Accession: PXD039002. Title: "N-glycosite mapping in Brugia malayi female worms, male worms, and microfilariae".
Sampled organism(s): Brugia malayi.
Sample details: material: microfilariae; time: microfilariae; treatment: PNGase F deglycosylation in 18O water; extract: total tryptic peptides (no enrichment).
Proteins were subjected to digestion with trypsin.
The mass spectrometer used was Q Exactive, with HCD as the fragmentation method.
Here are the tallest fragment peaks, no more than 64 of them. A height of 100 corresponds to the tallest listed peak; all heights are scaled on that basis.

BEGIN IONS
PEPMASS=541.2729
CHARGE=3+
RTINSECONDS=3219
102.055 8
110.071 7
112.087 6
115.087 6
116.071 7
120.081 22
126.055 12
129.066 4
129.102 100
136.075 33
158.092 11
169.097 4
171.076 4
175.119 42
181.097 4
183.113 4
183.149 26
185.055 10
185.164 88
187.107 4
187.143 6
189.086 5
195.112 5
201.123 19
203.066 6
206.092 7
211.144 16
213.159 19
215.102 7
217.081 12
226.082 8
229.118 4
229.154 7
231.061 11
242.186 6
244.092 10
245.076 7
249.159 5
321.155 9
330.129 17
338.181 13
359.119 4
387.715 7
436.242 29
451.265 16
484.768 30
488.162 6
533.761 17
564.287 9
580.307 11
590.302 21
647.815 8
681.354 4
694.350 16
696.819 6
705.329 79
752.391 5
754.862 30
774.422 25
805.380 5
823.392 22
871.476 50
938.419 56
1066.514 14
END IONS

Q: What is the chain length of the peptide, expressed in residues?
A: It has 13 residues.

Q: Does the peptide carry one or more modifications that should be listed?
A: Modifications to report: none.

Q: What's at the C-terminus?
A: That is arginine (R).

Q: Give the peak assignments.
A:
175.119 y1 +R
338.181 y2 +Y
451.265 y3 +L
580.307 y4 +E
694.350 y5 +N
823.392 y6 +E
938.419 y7 +D
1066.514 y8 +K
533.761 y8²⁺
590.302 y9²⁺ +L
647.815 y10²⁺ +D
705.329 y11²⁺ +D
754.862 y12²⁺ +V
213.159 b2 +IV
158.092 y1-NH3
321.155 y2-NH3
805.380 y6-H2O
696.819 y11-NH3²⁺
185.164 a2
187.107 internal VD-CO
201.123 internal DL-CO
203.066 internal DD-CO
215.102 internal VD
217.081 internal DE-CO
226.082 internal EN-H2O
229.118 internal DL
231.061 internal DD
242.186 internal LK
244.092 internal EN
245.076 internal DE
330.129 internal VDD
359.119 internal DEN
488.162 internal DENE
102.055 imm. E
112.087 imm. R-NH3
136.075 imm. Y

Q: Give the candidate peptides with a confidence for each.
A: IVDDLKDENELYR
Confidence: very high, 99%

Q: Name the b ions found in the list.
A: b2.

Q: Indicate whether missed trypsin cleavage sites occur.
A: 1, namely after K6.

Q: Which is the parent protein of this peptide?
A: Bm5671, isoform c (Bma-sftb-1, A0A0J9YC49), residues 888 to 900; number of other genes with the same peptide: 1.